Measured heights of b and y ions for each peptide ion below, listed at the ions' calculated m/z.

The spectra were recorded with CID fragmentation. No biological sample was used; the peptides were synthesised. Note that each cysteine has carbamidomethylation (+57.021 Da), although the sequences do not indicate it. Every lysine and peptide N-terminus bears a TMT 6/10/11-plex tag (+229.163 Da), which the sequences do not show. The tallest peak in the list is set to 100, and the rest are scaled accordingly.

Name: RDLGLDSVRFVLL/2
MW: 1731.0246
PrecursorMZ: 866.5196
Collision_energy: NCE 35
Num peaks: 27
344.254 6 y3
386.271 5 b1
450.261 2 b6++
493.777 1 b7++
501.298 9 b2
543.311 2 b8++
614.382 2 b3
621.362 7 b9++
647.424 2 y5
671.404 2 b4
673.888 2 y12++
694.896 8 b10++
744.430 100 b11++
746.492 5 y6
784.488 5 b5
800.972 89 b12++
833.524 68 y7
899.515 43 b6
948.551 3 y8
986.547 2 b7
1061.635 1 y9
1085.615 1 b8
1118.657 3 y10
1231.741 15 y11
1346.768 7 y12
1388.785 1 b10
1487.853 3 b11

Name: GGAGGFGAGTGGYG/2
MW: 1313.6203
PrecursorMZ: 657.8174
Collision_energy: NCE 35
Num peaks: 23
239.103 13 y2
287.192 3 b1
296.124 8 y3
344.213 5 b2
353.146 16 y4
415.250 13 b3
454.193 11 y5
472.272 11 b4
511.215 50 y6
529.293 37 b5
582.252 18 y7
639.273 76 y8
676.362 61 b6
733.383 21 b7
786.342 11 y9
804.420 92 b8
843.363 29 y10
861.442 24 b9
900.385 11 y11
962.489 55 b10
971.422 3 y12
1019.511 18 b11
1076.532 100 b12

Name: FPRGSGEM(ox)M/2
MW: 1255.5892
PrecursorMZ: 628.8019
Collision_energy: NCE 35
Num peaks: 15
297.094 7 y2
344.211 5 b4++
377.239 38 b1
387.727 7 b5++
416.237 5 b6++
474.291 3 b2
480.759 100 b7++
483.158 9 y4
554.276 53 b8++
570.190 7 y5
687.414 3 b4
774.446 1 b5
831.467 1 b6
880.365 51 y8
960.510 8 b7

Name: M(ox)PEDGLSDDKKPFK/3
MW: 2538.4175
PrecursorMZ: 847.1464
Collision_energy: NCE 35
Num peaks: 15
376.276 1 y1
377.206 1 b1
620.397 2 y3
667.960 13 y5++
718.328 3 b4
725.473 8 y6++
781.892 2 b10++
782.987 3 y7++
826.503 100 y8++
911.556 13 y10++
960.521 2 b11++
969.069 1 y11++
1082.117 8 y13++
1090.492 2 b8
1205.519 3 b9

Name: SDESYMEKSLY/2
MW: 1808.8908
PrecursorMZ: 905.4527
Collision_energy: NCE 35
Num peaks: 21
317.202 4 b1
432.229 36 b2
561.272 28 b3
581.804 1 y7++
648.304 15 b4
689.842 1 y9++
714.858 77 b8++
739.455 43 y4
747.355 1 y10++
758.374 93 b9++
811.367 22 b5
814.916 100 b10++
868.498 23 y5
942.408 20 b6
999.538 21 y6
1071.450 42 b7
1162.602 14 y7
1249.634 34 y8
1378.676 29 y9
1428.708 1 b8
1493.703 5 y10

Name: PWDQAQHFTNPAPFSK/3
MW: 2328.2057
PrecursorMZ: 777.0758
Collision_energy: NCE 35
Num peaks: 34
354.218 3 y4++
376.276 16 y1
438.263 2 y6++
463.308 7 y2
495.285 1 y7++
513.302 5 b2
546.775 36 b7++
610.376 7 y3
619.343 4 y9++
620.309 36 b8++
628.329 25 b3
670.833 18 b9++
707.429 96 y4
727.854 83 b10++
751.901 4 y11++
756.388 100 b4
787.420 1 y12++
811.899 63 b12++
827.425 8 b5
851.449 10 y13++
860.426 4 b13++
875.519 71 y6
908.963 2 y14++
933.960 3 b14++
955.484 25 b6
977.476 5 b15++
989.562 14 y7
1002.002 1 y15++
1090.609 18 y8
1092.542 11 b7
1237.678 5 y9
1239.611 3 b8
1340.658 1 b9
1454.701 2 b10

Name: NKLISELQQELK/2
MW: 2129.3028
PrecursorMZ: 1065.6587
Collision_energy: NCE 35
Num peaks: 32
344.213 4 b1
376.276 39 y1
489.360 37 y2
572.361 2 b6++
602.343 4 y8++
618.402 24 y3
628.903 4 b7++
658.885 6 y9++
692.932 12 b8++
701.471 24 b2
715.427 2 y10++
746.461 29 y4
756.961 8 b9++
814.555 71 b3
821.482 61 b10++
874.520 18 y5
878.024 24 b11++
894.056 16 y11++
927.639 51 b4
987.604 100 y6
1014.671 29 b5
1116.646 18 y7
1143.714 41 b6
1203.678 69 y8
1256.798 29 b7
1316.762 33 y9
1384.856 37 b8
1429.846 31 y10
1512.915 29 b9
1641.958 45 b10
1755.042 35 b11
1787.104 6 y11

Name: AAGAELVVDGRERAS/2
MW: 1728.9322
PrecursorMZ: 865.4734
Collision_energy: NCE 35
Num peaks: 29
301.207 3 b1
333.188 7 y3
372.244 3 b2
429.266 3 b3
462.231 4 y4
494.762 1 y9++
500.303 6 b4
615.826 1 y11++
618.332 3 y5
629.346 28 b5
634.862 2 b11++
651.344 2 y12++
675.353 85 y6
679.855 1 y13++
699.383 4 b12++
715.373 2 y14++
742.430 23 b6
777.433 24 b13++
790.380 15 y7
812.952 76 b14++
841.498 27 b7
889.449 1 y8
940.567 13 b8
988.517 2 y9
1055.593 100 b9
1101.601 6 y10
1112.615 2 b10
1268.716 3 b11
1397.759 5 b12

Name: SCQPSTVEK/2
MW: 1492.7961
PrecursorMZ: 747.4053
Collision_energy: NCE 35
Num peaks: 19
317.202 8 b1
376.276 34 y1
445.263 1 y6++
477.233 22 b2
505.318 24 y2
509.293 4 y7++
589.308 2 y8++
604.387 14 y3
605.291 63 b3
702.344 20 b4
705.434 16 y4
789.376 10 b5
792.466 11 y5
889.519 100 y6
890.424 51 b6
989.492 16 b7
1017.578 6 y7
1118.535 33 b8
1177.608 12 y8

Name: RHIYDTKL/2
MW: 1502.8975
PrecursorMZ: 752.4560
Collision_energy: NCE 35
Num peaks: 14
386.271 10 b1
457.756 3 b5++
489.360 4 y2
523.330 1 b2
590.407 100 y3
636.414 3 b3
686.909 24 b7++
705.434 7 y4
799.478 5 b4
868.498 7 y5
914.505 99 b5
981.582 5 y6
1015.552 1 b6
1118.641 21 y7

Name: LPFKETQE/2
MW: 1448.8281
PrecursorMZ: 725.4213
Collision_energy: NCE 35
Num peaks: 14
343.254 38 b1
377.167 2 y3
472.820 14 b4++
506.209 4 y4
537.342 19 b5++
554.298 15 y7++
587.375 13 b3
587.865 10 b6++
651.895 45 b7++
863.467 5 y5
944.633 3 b4
1010.536 3 y6
1073.676 4 b5
1107.588 100 y7

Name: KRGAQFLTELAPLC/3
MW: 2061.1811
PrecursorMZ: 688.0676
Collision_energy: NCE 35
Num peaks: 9
292.133 1 y2
389.185 26 y3
460.222 4 y4
630.403 2 b7++
745.448 5 b9++
801.990 14 b10++
837.509 100 b11++
886.035 1 b12++
942.577 48 b13++

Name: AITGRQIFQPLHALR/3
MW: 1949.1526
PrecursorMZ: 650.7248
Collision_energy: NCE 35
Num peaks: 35
248.653 6 y4++
288.203 4 y2
301.207 16 b1
353.722 6 y6++
359.240 10 y3
364.734 45 b5++
414.291 22 b2
417.751 4 y7++
428.764 12 b6++
485.306 10 b7++
496.299 16 y4
515.339 14 b3
547.827 4 y9++
558.840 24 b8++
572.361 12 b4
609.383 14 y5
611.856 8 y10++
622.869 98 b9++
671.396 20 b10++
689.907 4 y11++
706.436 92 y6
718.418 10 y12++
728.462 69 b5
768.942 33 y13++
796.467 82 b12++
825.484 55 y14++
831.986 49 b13++
834.494 22 y7
888.528 100 b14++
981.563 29 y8
1094.647 10 y9
1116.673 4 b8
1222.705 16 y10
1244.731 8 b9
1454.868 4 b11

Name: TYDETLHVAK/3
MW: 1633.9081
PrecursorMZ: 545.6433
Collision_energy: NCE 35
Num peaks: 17
331.218 2 b1
342.224 31 y4++
376.276 41 y1
398.766 3 y5++
447.313 100 y2
449.290 14 y6++
494.281 3 b2
513.811 21 y7++
594.809 50 b8++
609.308 21 b3
630.327 15 b9++
652.856 1 y9++
683.440 12 y4
738.351 36 b4
796.524 1 y5
839.398 11 b5
952.482 51 b6